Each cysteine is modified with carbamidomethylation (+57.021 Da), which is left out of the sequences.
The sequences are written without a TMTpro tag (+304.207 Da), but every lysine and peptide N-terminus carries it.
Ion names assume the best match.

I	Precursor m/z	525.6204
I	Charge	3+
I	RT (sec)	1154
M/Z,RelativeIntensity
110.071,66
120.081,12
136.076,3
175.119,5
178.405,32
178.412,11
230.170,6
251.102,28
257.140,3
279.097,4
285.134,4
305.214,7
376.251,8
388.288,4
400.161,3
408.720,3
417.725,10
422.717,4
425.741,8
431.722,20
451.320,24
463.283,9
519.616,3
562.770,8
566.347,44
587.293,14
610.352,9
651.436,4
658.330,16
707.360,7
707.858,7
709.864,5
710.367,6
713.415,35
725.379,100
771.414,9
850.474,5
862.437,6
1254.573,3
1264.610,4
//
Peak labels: 451.320 [y1], 850.474 [y5], 425.741 [y5++], 376.251 [b1], 610.352 [b3], 725.379 [b4], 519.616 [precursor-H2O+++], 120.081 [imm F], 305.214 [cleaved tag]
Top candidate: AFSDPAACK
Posterior probability: 90%
Modifications: only the fixed ones
Monoisotopic mass: 1573.8420 Da
Precursor mass error: -1.6 ppm
Share of listed intensity explained: 31%
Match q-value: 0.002
Source protein: Zinc finger and BTB domain-containing protein 17 (ZBTB17, Q13105)
Location: 342-350
Residues the ladder does not order: F2-S3, P5-C8

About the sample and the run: Biological source: Homo sapiens. Peptides were produced with trypsin as the protease. The spectra come from Orbitrap Fusion Lumos, and fragmentation was by HCD.